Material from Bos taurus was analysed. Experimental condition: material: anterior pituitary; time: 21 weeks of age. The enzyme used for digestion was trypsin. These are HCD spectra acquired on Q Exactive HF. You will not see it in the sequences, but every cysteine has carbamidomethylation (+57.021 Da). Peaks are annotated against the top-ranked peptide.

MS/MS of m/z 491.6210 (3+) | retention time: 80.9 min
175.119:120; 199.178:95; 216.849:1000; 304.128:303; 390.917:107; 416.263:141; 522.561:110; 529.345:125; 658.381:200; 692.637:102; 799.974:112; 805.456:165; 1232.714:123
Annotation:
175.119  y(1)
416.263  y(3)
529.345  y(4)
658.381  y(5)
805.456  y(6)
Match: EKPSLIFEILQR [good, 90%]
Modified residues: none
Monoisotopic mass: 1471.8399 Da
Explained intensity: 28%
Precursor neutral mass: 1471.841 Da